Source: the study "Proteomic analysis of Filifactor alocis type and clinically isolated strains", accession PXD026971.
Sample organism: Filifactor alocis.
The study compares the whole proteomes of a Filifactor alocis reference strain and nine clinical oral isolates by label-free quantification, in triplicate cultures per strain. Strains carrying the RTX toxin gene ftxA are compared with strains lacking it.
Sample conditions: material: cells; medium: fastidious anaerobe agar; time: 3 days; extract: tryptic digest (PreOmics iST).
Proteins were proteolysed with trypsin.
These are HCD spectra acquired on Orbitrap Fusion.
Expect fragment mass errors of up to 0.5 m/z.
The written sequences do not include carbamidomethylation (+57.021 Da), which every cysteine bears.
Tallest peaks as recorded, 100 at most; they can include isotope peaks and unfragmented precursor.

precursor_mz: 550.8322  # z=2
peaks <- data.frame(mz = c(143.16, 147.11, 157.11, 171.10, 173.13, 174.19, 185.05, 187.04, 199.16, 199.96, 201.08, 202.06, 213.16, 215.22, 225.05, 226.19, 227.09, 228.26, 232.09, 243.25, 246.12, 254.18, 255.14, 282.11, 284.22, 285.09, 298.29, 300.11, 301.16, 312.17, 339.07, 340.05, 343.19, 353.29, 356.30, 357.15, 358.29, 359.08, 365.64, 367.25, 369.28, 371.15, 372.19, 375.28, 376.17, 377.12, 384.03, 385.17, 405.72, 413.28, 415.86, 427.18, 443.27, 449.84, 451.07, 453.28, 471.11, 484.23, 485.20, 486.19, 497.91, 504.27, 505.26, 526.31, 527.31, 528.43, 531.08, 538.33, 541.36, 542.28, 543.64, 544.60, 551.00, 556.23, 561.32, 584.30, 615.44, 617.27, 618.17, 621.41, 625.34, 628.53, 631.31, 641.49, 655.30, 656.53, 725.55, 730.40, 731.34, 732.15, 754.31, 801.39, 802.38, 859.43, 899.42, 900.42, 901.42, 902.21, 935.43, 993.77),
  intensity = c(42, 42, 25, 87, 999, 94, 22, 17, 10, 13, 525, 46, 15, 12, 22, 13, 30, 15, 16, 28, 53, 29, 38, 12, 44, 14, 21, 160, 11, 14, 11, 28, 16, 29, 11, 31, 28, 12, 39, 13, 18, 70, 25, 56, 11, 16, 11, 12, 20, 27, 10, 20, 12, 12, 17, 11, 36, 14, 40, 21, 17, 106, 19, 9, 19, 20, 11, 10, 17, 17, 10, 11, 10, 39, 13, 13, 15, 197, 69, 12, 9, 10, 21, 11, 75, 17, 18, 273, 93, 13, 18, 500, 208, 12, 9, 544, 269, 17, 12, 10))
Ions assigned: a2 = 173.13 | y8 = 900.42 | b2 = 201.08 | y7 = 801.39 | y6 = 730.40 | y8 M+1 = 901.42 | y7 M+1 = 802.38 | y5 = 617.27 | b3 = 300.11 | y4 = 504.27 | y6 M+1 = 731.34 | b4 = 371.15 | y5 M+1 = 618.17 | y3 = 375.28 | y2 = 246.12 | y1 = 147.11 | y6(2+) = 365.64 | y3-H2O = 357.15 | b4-H2O = 353.29 | b4 M+1 = 372.19 | y4 M+1 = 505.26 | y3 M+1 = 376.17
Top candidate: SIVAIIEEVK
Assignment confidence: 0.99
Formula: C50H89N11O16 | Calculated monoisotopic mass: 1099.6489 Da | Intensity explained: 73% | Cleavages seen: 8 of 9 | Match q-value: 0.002 | Protein's organism: Filifactor alocis | Observed mass: 1099.650 Da | Stretches of unproven order: S1-I2